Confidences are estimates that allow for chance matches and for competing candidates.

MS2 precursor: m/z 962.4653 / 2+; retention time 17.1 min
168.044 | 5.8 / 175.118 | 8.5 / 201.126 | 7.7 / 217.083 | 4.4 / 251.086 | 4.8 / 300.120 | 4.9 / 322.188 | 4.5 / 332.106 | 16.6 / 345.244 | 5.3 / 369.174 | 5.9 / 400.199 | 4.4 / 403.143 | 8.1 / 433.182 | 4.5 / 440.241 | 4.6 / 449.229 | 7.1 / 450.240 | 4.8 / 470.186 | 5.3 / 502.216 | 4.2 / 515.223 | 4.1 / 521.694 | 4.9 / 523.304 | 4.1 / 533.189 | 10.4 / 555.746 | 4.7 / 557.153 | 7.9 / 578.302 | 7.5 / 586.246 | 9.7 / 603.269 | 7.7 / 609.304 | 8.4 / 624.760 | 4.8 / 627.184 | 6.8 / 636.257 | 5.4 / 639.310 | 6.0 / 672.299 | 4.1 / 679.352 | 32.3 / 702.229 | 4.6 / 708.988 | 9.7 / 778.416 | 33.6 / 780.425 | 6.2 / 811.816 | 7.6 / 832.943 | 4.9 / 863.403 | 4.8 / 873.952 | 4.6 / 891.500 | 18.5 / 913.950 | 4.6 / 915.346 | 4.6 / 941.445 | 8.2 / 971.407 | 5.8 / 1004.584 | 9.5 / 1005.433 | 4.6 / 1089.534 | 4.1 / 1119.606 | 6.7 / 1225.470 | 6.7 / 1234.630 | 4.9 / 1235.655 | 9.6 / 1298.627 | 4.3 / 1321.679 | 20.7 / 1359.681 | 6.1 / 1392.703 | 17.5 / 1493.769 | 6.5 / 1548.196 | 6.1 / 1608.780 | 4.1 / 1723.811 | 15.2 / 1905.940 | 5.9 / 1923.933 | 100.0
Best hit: TVDDTASDDLIVTQQFR, very strong
Calculated mass: 1922.9222 Da
Precursor error: -3.2 ppm
Intensity explained: 58%
Backbone bonds with an ion: 15 of 16
Precursor neutral mass: 1922.916 Da
Peptide ends: one end was not made by the enzyme
Stretches of unproven order: T1-V2
Assignments:
168.044 | 5.8 = none / 175.118 | 8.5 = y1 / 201.126 | 7.7 = b2 / 217.083 | 4.4 = none / 251.086 | 4.8 = none / 300.120 | 4.9 = none / 322.188 | 4.5 = y2 / 332.106 | 16.6 = DDT internal / 345.244 | 5.3 = none / 369.174 | 5.9 = none / 400.199 | 4.4 = none / 403.143 | 8.1 = DDTA internal / 433.182 | 4.5 = none / 440.241 | 4.6 = none / 449.229 | 7.1 = none / 450.240 | 4.8 = y3 / 470.186 | 5.3 = none / 502.216 | 4.2 = none / 515.223 | 4.1 = none / 521.694 | 4.9 = none / 523.304 | 4.1 = none / 533.189 | 10.4 = none / 555.746 | 4.7 = none / 557.153 | 7.9 = none / 578.302 | 7.5 = y4 / 586.246 | 9.7 = none / 603.269 | 7.7 = b6 / 609.304 | 8.4 = y10-17^2+ / 624.760 | 4.8 = none / 627.184 | 6.8 = none / 636.257 | 5.4 = none / 639.310 | 6.0 = none / 672.299 | 4.1 = none / 679.352 | 32.3 = y5 / 702.229 | 4.6 = none / 708.988 | 9.7 = none / 778.416 | 33.6 = y6 / 780.425 | 6.2 = none / 811.816 | 7.6 = none / 832.943 | 4.9 = none / 863.403 | 4.8 = none / 873.952 | 4.6 = none / 891.500 | 18.5 = y7 / 913.950 | 4.6 = none / 915.346 | 4.6 = none / 941.445 | 8.2 = none / 971.407 | 5.8 = none / 1004.584 | 9.5 = y8 / 1005.433 | 4.6 = none / 1089.534 | 4.1 = none / 1119.606 | 6.7 = y9 / 1225.470 | 6.7 = none / 1234.630 | 4.9 = y10 / 1235.655 | 9.6 = none / 1298.627 | 4.3 = none / 1321.679 | 20.7 = y11 / 1359.681 | 6.1 = none / 1392.703 | 17.5 = y12 / 1493.769 | 6.5 = y13 / 1548.196 | 6.1 = none / 1608.780 | 4.1 = y14 / 1723.811 | 15.2 = y15 / 1905.940 | 5.9 = none / 1923.933 | 100.0 = prec

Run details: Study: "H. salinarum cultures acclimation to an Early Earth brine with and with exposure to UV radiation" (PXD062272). Species of origin: Halobacterium salinarum NRC-1. Cell envelopes isolated by ultracentrifugation and sucrose gradient; proteins isolated by methanol/chloroform/water extraction, then reduced, alkylated, trypsin-digested and C18-desalted; reversed-phase UHPLC on ESI-Q-TOF (maXis II), positive mode, data-dependent MS/MS. Recorded for this sample: strain: NRC-1; material: cell envelope extract; extract: cell envelope proteins, tryptic digest. The proteins were cleaved with trypsin. Acquisition was done on maXis.